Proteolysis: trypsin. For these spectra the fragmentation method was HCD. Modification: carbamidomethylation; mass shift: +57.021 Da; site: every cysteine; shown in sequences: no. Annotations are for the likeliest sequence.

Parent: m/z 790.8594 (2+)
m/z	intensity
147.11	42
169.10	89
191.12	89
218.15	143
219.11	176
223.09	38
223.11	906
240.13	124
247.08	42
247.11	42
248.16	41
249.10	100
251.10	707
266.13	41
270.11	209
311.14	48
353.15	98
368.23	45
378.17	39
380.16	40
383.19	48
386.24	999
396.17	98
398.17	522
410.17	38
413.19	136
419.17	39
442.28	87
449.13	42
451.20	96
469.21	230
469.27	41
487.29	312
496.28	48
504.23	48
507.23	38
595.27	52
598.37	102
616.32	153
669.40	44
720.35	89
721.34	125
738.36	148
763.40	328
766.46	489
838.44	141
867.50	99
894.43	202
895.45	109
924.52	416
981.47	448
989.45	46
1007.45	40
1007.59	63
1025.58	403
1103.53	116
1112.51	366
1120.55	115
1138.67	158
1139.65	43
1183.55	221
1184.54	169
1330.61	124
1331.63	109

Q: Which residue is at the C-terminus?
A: It is lysine (K).

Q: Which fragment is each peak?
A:
- 147.11: y1
- 169.10: int(PA)
- 191.12: int(FA-CO)
- 218.15: y2
- 219.11: int(FA)
- 223.11: a2
- 240.13: int(PAA)
- 251.10: b2
- 311.14: int(YF)
- 368.23: y4-H2O
- 378.17: int(FET)
- 380.16: b3-H2O
- 386.24: y4
- 398.17: b3
- 451.20: b4-H2O
- 469.21: b4
- 487.29: y5
- 763.40: y7
- 894.43: y8
- 981.47: y9
- 1112.51: y10
- 1183.55: y11
- 1330.61: y12

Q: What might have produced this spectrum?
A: SYFAMSMFETPAAK [0.99]
Looks chimeric with: QHFPVEPGDLLLTGTPAGVGPIR, 3+, precursor 791.10. Ions: b2 266.13, b3 413.19, y6 598.37, y7 669.40, b6 738.36, y8 766.46, y9 867.50, y10 924.52, b9 1007.45, y11 1025.58